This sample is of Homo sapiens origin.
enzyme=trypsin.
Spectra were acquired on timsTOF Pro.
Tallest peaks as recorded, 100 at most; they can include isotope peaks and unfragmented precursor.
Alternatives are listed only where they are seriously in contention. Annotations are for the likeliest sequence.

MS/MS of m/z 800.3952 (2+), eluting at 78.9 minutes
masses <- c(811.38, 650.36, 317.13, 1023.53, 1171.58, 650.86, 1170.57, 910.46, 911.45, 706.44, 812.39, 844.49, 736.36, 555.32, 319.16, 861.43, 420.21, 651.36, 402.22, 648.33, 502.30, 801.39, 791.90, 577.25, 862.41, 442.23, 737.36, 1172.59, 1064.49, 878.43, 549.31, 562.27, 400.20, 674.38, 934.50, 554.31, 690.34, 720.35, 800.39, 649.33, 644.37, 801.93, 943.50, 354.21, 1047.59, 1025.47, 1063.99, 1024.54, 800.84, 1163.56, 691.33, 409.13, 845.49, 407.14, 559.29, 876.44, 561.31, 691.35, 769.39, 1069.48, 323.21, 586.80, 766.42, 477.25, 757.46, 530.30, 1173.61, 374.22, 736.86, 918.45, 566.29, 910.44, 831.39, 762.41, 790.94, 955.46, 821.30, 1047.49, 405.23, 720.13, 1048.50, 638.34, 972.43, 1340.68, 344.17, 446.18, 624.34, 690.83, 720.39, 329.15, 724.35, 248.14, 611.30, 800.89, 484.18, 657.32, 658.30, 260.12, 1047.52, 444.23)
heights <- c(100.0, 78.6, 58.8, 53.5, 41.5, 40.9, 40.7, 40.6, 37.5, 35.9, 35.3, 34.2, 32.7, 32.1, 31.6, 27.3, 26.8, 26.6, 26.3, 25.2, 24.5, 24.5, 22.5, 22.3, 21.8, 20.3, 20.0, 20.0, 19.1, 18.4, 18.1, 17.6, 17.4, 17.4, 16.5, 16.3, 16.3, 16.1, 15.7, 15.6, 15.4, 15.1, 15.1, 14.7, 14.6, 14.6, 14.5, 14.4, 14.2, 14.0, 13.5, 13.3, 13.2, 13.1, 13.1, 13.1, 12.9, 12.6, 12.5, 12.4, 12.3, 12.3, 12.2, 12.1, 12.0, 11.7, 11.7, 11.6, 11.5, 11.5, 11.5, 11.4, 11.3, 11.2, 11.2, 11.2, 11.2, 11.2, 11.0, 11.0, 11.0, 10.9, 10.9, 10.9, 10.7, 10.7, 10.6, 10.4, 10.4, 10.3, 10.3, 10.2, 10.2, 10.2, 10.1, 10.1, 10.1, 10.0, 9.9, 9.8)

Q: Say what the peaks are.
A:
317.13: b4
319.16: y3
420.21: y4
577.25: b6
648.33: y6
649.33: y6+i
690.34: b7
736.36: y13^2
800.39: parent^2
800.89: parent^2+i
811.38: y7
812.39: y7+i
910.46: y8
1023.53: y9
1024.54: y9+i
1170.57: y10
1171.58: y10+i
1340.68: y12

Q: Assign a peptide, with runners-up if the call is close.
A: GAMGIM[Oxidation]LVYDITN[Deamidated]GK (0.95)

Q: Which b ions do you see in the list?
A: b4, b6 and b7.